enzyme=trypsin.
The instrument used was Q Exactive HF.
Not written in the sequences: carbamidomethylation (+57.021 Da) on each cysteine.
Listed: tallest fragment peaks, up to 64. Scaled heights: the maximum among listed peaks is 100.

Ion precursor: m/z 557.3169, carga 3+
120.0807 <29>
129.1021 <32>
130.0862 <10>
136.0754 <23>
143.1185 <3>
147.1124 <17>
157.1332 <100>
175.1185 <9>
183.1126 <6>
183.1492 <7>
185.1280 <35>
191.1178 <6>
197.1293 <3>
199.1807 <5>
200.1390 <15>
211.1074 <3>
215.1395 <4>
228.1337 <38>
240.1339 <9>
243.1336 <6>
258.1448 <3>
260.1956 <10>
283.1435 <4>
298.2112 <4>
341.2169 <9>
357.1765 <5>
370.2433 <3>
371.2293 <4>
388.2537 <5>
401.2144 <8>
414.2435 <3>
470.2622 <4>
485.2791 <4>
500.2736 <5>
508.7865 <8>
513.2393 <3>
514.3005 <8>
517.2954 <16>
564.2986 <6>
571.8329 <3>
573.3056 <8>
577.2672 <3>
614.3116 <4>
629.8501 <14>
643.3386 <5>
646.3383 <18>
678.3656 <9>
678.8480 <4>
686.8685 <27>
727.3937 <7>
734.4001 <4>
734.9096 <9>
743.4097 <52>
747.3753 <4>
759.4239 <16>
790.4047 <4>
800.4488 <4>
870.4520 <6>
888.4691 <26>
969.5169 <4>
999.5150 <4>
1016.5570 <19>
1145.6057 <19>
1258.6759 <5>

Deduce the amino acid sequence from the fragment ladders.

Precursor record: m/z 557.3169 | charge 3+ | neutral mass 1668.929 Da.

y ions: C-terminus first, starting mass water plus a proton (19.018):
y1 147.1124: +128.0946 = K
y2 260.1956: +113.0832 = L/I
y3 388.2537: +128.0581 = Q
y4 517.2954: +129.0417 = E
y5 646.3383: +129.0429 = E
y6 759.4239: +113.0856 = L/I
y7 888.4691: +129.0452 = E
y8 1016.5570: +128.0879 = K
y9 1145.6057: +129.0487 = E
y10 1258.6759: +113.0702 = L/I
How far from the last y ion to MH+? 411.26 = a gap (residues unknown)

b series | from N-terminus | start H+ (1.007):
b2 185.1280: +184.1207 = a mass that would fit A + L/I
b3 298.2112: +113.0832 = L/I

Across the two ladders, b 298.2112 to the complement of y 1258.6759: 114.06 = N

That gives (184.1207 Da)LNLEKELEEQLK; these steps do not settle the rest. L is written for L/I.

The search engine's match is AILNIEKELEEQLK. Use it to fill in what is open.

184.1207 Da is AI, whose residues add up to 184.121.
Peptide mass: 1668.930 Da (calculated).

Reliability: 0.99
Assignments: 157.1332 -> a2, 743.4097 -> y12^2, 228.1337 -> internal LN, 185.1280 -> b2, 129.1021 -> y1-H2O, 686.8685 -> y11^2, 888.4691 -> y7, 1145.6057 -> y9, 1016.5570 -> y8, 646.3383 -> y5, 147.1124 -> y1, 517.2954 -> y4, 759.4239 -> y6, 200.1390 -> internal LN-CO, 629.8501 -> y10^2, 260.1956 -> y2, 130.0862 -> y1-NH3, 240.1339 -> internal EK-H2O, 341.2169 -> internal ILN, 573.3056 -> y9^2, 508.7865 -> y8^2, 870.4520 -> y7-H2O, 564.2986 -> y9-H2O^2, 243.1336 -> internal IE, 1258.6759 -> y10, 357.1765 -> internal NIE, 388.2537 -> y3, 500.2736 -> y4-NH3, 371.2293 -> y3-NH3, 470.2622 -> internal LNIE, 298.2112 -> b3, 734.4001 -> y12-H2O^2, 215.1395 -> internal IE-CO, 258.1448 -> internal EK, 370.2433 -> y3-H2O
Probable second peptide in the scan: M[Oxidation]KVELFDFELPER [z=3] - 175.1185 -> y1, 401.2144 -> y3, 514.3005 -> y4, 643.3386 -> y5, 790.4047 -> y6